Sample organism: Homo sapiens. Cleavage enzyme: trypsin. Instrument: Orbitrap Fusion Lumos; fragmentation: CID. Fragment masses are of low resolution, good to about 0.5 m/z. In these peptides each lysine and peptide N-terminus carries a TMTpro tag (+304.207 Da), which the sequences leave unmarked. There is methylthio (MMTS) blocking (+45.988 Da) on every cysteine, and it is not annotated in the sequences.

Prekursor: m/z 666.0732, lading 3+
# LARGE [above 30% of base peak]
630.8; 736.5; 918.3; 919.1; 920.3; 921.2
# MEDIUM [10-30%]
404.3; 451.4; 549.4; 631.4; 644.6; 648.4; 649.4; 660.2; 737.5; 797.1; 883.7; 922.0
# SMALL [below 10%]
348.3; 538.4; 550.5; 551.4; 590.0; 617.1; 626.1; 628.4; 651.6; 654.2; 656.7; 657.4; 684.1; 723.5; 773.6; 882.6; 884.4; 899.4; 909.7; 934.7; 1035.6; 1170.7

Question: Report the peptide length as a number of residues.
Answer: The peptide has 9 residues.

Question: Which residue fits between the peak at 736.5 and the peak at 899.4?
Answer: Gap 162.9: tyrosine (Y), residue mass 163.1.

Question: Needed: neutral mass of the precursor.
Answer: Using (m/z − 1.00728) × 3, the mass is 1995.198 Da.

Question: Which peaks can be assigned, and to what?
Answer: y1+ at 451.4, y2+ at 538.4, y4+ at 736.5, y5+ at 899.4, y7++ at 723.5, y8++ at 797.1, b1+ at 404.3, b2+ at 551.4, b4++ at 549.4, b5++ at 630.8, b8++ at 773.6, y6-H2O++ at 657.4, b3-NH3+ at 648.4, precursor-H2O+++ at 660.2, y4+ isotope at 737.5

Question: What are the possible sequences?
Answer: VFNKYPTSK [0.99]

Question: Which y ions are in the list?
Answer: y1, y2, y4, y5, y7 and y8.